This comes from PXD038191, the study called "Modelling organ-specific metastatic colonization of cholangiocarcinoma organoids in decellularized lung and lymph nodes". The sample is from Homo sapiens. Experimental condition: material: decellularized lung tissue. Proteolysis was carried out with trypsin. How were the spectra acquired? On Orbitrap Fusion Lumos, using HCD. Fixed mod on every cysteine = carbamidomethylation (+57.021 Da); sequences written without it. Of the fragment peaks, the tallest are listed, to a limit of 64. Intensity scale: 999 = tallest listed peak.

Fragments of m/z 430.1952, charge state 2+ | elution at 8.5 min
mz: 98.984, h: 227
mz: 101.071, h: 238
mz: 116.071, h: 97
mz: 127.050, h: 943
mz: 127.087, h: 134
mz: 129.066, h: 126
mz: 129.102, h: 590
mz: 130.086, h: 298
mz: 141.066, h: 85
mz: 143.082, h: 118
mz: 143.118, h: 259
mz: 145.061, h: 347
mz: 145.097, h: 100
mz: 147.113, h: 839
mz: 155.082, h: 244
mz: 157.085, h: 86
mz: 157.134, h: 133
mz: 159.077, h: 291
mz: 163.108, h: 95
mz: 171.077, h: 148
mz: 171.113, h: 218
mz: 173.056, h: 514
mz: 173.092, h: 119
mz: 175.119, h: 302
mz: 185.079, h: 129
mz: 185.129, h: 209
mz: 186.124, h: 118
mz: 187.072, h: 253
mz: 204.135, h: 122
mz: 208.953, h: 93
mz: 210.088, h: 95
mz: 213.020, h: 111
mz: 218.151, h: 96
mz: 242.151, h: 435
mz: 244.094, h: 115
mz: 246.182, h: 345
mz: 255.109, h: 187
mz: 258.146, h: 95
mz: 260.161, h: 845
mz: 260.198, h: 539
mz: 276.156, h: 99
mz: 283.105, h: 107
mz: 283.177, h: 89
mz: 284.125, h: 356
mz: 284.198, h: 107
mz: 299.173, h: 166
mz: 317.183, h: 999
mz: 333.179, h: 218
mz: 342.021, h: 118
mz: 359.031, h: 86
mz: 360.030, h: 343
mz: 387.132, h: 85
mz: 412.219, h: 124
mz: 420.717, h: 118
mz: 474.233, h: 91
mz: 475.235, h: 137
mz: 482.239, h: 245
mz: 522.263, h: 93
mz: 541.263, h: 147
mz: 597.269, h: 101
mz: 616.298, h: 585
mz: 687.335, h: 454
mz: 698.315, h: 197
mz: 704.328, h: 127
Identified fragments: 129.102: y1-H2O, 130.086: y1-NH3, 145.061: a2, 147.113: y1, 173.056: b2, 244.094: b3, 258.146: y2-H2O, 276.156: y2, 283.105: b4-H2O, 284.125: int GQ(+0.98)P, 333.179: y3, 412.219: y4-H2O, 541.263: y5-H2O, 616.298: y6, 687.335: y7
Proposed peptide: GDAGQ(+0.98)PGEK [fairly high]
Mods: deamidation on Q5
Chemical formula: C34H54N10O16
Intensity explained: 31%
Observed mass: 858.376 Da